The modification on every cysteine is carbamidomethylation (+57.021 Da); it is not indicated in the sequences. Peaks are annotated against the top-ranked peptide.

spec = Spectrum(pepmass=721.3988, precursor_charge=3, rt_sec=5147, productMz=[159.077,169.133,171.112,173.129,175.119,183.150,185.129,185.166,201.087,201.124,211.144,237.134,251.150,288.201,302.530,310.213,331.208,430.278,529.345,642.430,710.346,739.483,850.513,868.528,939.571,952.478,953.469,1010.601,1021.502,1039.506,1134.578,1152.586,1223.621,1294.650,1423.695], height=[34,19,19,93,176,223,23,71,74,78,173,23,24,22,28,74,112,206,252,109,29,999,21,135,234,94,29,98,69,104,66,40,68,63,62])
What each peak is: y1 +R = 175.12, y3 +GV = 331.21, y4 +V = 430.28, y5 +V = 529.35, y6 +L = 642.43, y7 +P = 739.48, y8 +E = 868.53, y9 +A = 939.57, y10 +A = 1010.60, b2 +GT = 159.08, b7 = 710.35, b9 +LE = 952.48, b10 +S = 1039.51, b11 +L = 1152.59, b12 +A = 1223.62, b13 +A = 1294.65, b14 +E = 1423.70, y8-H2O = 850.51, b10-H2O = 1021.50, b11-H2O = 1134.58, internal-TV-CO = 173.13, internal-PL-CO = 183.15, internal-LA = 185.13, internal-AE = 201.09, internal-TV = 201.12, internal-PL = 211.14, internal-VH = 237.13, internal-HL = 251.15, internal-PLV = 310.21
Sequence: GTDTVVHLESLAAEPLVVGVR
Estimated confidence: 99%
Elemental formula: C95H160N26O31 | Calculated mass: 2161.1743 Da | Bond coverage: 13 of 20 | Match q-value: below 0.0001 | Neutral mass: 2161.175 Da | Stretches of unproven order: G1-T2, D3-H7, L8-E9, G19-V20

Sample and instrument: Organism of origin: Microbacterium sp. Experimental condition: strain: HG3. The protein sample was treated with trypsin for digestion. Spectrometer: Q Exactive HF.